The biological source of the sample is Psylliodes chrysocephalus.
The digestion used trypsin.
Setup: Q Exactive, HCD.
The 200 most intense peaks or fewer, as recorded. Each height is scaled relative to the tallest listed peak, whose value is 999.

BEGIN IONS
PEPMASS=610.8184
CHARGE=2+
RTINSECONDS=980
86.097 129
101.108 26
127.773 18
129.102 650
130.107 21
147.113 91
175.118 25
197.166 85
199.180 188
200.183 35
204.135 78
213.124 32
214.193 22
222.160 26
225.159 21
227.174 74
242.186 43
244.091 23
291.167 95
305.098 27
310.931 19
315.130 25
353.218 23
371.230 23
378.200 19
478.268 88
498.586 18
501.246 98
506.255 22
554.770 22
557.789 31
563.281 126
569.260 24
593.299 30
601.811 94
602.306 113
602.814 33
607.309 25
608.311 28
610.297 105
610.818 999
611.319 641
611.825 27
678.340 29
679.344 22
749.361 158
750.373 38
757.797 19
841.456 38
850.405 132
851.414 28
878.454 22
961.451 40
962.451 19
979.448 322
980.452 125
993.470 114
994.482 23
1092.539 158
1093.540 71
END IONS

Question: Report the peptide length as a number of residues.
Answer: 11 residues.

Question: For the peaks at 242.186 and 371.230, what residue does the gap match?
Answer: Delta = 129.044; match: glutamate (E) (residue mass 129.043).

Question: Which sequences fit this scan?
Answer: KIETWGSQSGK
P(correct): 0.99

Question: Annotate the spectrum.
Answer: 86.097 = immonium L/I; 101.108 = a1; 129.102 = y1-H2O; 130.107 = y1-H2O isotope; 147.113 = y1; 204.135 = y2; 214.193 = a2; 225.159 = b2-NH3; 242.186 = b2; 291.167 = y3; 353.218 = b3-H2O; 371.230 = b3; 506.255 = y5; 563.281 = y6; 601.811 = p-H2O++; 602.306 = p-NH3++; 610.818 = p++; 611.319 = p++ isotope; 611.825 = p++ 2nd isotope; 749.361 = y7; 850.405 = y8; 851.414 = y8 isotope; 961.451 = y9-H2O; 962.451 = y9-H2O isotope; 979.448 = y9; 980.452 = y9 isotope; 1092.539 = y10; 1093.540 = y10 isotope

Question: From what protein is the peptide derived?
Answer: Peptidyl-prolyl cis-trans isomerase (PSYICH_LOCUS8913, A0A9P0D042), residues 182 to 192.